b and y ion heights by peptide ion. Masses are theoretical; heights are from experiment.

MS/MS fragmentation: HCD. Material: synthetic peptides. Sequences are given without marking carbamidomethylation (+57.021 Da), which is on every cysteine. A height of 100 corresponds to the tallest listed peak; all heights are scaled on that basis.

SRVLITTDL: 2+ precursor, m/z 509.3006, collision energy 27
moz=132.1019 h=37 ion=y1
moz=244.1404 h=4 ion=b2
moz=247.1288 h=58 ion=y2
moz=285.1921 h=1 ion=b5++
moz=335.7159 h=10 ion=b6++
moz=343.2088 h=3 ion=b3
moz=348.1765 h=12 ion=y3
moz=386.2398 h=1 ion=b7++
moz=443.7533 h=2 ion=b8++
moz=449.2242 h=10 ion=y4
moz=456.2929 h=27 ion=b4
moz=562.3083 h=2 ion=y5
moz=569.3770 h=99 ion=b5
moz=670.4246 h=47 ion=b6
moz=771.4723 h=49 ion=b7
moz=886.4993 h=100 ion=b8

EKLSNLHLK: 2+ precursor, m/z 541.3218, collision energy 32
moz=147.1128 h=100 ion=y1
moz=258.1448 h=47 ion=b2
moz=260.1969 h=22 ion=y2
moz=356.2110 h=1 ion=y6++
moz=371.2289 h=19 ion=b3
moz=397.2558 h=20 ion=y3
moz=411.7271 h=4 ion=b7++
moz=412.7531 h=3 ion=y7++
moz=458.2609 h=2 ion=b4
moz=476.8005 h=18 ion=y8++
moz=510.3398 h=9 ion=y4
moz=572.3038 h=1 ion=b5
moz=624.3828 h=10 ion=y5
moz=685.3879 h=1 ion=b6
moz=711.4148 h=45 ion=y6
moz=822.4468 h=4 ion=b7
moz=824.4988 h=53 ion=y7

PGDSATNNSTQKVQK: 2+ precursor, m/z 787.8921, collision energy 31
moz=147.1128 h=29 ion=y1
moz=270.1085 h=100 ion=b3
moz=275.1714 h=92 ion=y2
moz=357.1405 h=43 ion=b4
moz=374.2398 h=65 ion=y3
moz=428.1776 h=48 ion=b5
moz=502.3347 h=48 ion=y4
moz=529.2253 h=28 ion=b6
moz=650.8101 h=49 ion=b13++
moz=653.3415 h=64 ion=y12++
moz=710.8550 h=26 ion=y13++
moz=714.8393 h=31 ion=b14++
moz=731.4410 h=28 ion=y6
moz=739.3657 h=37 ion=y14++
moz=818.4730 h=33 ion=y7
moz=932.5160 h=37 ion=y8
moz=1046.5588 h=57 ion=y9
moz=1073.4495 h=26 ion=b11
moz=1147.6066 h=69 ion=y10
moz=1201.5443 h=39 ion=b12
moz=1300.6128 h=53 ion=b13

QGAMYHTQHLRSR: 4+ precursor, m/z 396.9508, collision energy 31
moz=175.1190 h=27 ion=y1
moz=262.1510 h=3 ion=y2
moz=334.7012 h=8 ion=y5++
moz=345.5249 h=49 ion=y8+++
moz=398.7305 h=16 ion=y6++
moz=399.8794 h=24 ion=y9+++
moz=443.5595 h=16 ion=y10+++
moz=449.2543 h=100 ion=y7++
moz=467.2386 h=13 ion=y11+++
moz=486.2457 h=3 ion=y12+++
moz=517.7838 h=77 ion=y8++
moz=599.3154 h=72 ion=y9++
moz=664.8356 h=14 ion=y10++

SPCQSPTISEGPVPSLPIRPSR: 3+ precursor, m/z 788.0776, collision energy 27
moz=175.1190 h=3 ion=y1
moz=185.0921 h=9 ion=b2
moz=345.1227 h=10 ion=b3
moz=359.2037 h=2 ion=y3
moz=363.2245 h=5 ion=y6++
moz=473.1813 h=19 ion=b4
moz=511.8089 h=21 ion=y9++
moz=560.2133 h=18 ion=b5
moz=609.8695 h=4 ion=y11++
moz=638.3802 h=22 ion=y12++
moz=702.9016 h=5 ion=y13++
moz=725.4417 h=1 ion=y6
moz=746.4175 h=27 ion=y14++
moz=802.9596 h=6 ion=y15++
moz=871.3978 h=3 ion=b8
moz=902.0098 h=100 ion=y17++
moz=945.5258 h=55 ion=y18++
moz=1009.5551 h=22 ion=y19++
moz=1022.6105 h=3 ion=y9
moz=1087.4724 h=2 ion=b10
moz=1089.5704 h=22 ion=y20++
moz=1340.6151 h=2 ion=b13

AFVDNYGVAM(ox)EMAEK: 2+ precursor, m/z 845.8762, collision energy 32
moz=147.1128 h=20 ion=y1
moz=219.1128 h=100 ion=b2
moz=276.1554 h=13 ion=y2
moz=318.1812 h=11 ion=b3
moz=347.1925 h=25 ion=y3
moz=433.2082 h=10 ion=b4
moz=478.2330 h=29 ion=y4
moz=547.2511 h=4 ion=b5
moz=607.2756 h=27 ion=y5
moz=710.3144 h=8 ion=b6
moz=754.3110 h=18 ion=y6
moz=825.3481 h=62 ion=y7
moz=924.4165 h=14 ion=y8
moz=981.4380 h=89 ion=y9
moz=1144.5013 h=21 ion=y10
moz=1258.5442 h=16 ion=y11
moz=1373.5712 h=22 ion=y12
moz=1472.6396 h=7 ion=y13